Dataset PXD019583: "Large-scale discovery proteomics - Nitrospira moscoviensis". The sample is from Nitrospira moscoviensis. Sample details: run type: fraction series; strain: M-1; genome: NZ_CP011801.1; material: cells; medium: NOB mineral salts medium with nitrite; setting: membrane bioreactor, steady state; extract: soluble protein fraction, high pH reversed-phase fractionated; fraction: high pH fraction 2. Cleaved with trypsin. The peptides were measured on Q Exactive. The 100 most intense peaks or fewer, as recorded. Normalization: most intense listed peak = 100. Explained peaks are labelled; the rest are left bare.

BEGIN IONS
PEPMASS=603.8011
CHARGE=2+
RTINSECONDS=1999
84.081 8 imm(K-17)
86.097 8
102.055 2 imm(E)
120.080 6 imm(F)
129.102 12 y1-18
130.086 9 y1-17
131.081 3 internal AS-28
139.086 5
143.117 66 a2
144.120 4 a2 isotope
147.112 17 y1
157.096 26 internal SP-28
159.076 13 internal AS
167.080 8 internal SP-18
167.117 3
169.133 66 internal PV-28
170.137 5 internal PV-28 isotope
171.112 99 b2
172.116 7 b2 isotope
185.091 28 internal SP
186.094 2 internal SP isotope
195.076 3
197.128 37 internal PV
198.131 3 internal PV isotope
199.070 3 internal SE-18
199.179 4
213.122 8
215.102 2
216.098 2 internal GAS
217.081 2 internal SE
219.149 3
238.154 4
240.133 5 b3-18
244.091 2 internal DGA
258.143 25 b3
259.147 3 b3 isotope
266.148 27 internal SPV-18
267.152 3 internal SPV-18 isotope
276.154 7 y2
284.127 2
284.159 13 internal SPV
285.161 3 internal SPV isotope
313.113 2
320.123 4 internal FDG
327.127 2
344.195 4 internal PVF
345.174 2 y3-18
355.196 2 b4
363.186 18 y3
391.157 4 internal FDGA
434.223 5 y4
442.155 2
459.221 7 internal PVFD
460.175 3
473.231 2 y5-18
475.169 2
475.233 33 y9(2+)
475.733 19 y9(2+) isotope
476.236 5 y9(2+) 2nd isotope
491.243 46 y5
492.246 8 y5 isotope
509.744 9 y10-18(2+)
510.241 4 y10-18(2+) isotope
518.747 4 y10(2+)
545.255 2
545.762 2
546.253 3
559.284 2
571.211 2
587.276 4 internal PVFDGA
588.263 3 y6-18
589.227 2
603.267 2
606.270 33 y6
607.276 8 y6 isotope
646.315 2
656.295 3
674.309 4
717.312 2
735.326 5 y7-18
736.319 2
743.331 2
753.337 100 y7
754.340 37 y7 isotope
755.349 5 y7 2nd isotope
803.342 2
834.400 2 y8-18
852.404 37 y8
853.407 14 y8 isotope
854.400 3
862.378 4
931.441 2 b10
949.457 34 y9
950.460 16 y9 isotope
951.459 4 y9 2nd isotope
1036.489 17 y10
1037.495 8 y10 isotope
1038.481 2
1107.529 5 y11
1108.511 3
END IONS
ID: VASPVFDGASEK 99%
Elemental formula: C53H83N13O19
Calculated monoisotopic mass: 1205.5928 Da
Error: -4.3 ppm
Intensity explained: 91%
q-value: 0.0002
Order taken from the database: none